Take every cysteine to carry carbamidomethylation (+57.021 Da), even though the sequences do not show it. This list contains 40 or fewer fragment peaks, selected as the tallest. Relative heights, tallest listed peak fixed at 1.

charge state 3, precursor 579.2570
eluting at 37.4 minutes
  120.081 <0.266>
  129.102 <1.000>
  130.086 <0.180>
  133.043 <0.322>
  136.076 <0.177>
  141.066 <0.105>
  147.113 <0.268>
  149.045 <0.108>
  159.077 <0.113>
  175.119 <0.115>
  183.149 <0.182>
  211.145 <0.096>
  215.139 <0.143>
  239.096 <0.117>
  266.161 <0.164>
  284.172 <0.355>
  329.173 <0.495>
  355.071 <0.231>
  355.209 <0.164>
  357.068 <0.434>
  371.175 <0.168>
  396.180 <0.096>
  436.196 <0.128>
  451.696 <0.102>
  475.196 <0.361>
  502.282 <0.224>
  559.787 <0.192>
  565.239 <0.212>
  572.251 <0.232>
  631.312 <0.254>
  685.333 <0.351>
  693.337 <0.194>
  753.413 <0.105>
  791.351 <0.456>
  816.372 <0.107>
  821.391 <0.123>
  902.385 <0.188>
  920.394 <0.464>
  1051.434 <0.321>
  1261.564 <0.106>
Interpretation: ADKCPLMECEFAHK
Estimated confidence: 0.99
Molecular formula: C73H114N20O23S3
Calculated monoisotopic mass: 1734.7528 Da
Error: -2.1 ppm
Share of listed intensity explained: 67%
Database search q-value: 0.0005
Organism: Dicentrarchus labrax
Precursor neutral mass: 1734.749 Da
Residues the ladder does not order: A1-C4, C9-E10
Fragment assignments: y1 = 147.113; y2 = 284.172; y3 = 355.209; y4 = 502.282; y6 = 791.351; y6++ = 396.180; y7 = 920.394; y8 = 1051.434; y10 = 1261.564; b4 = 475.196; b5 = 572.251; b6 = 685.333; b7 = 816.372; y1-H2O = 129.102; y1-NH3 = 130.086; y2-H2O = 266.161; y7-H2O = 902.385; y7-H2O++ = 451.696; a2 = 159.077; int PL-CO = 183.149; int PL = 211.145; int CPL = 371.175; Imm-F = 120.081; Imm-C(cam) = 133.043

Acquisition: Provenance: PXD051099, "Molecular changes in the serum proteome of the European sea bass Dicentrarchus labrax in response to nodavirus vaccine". In terms of species, the sample is from Dicentrarchus labrax. Experimental condition: material: blood serum. Enzyme used for proteolysis: trypsin. Mass spectrometer: Orbitrap Exploris 480.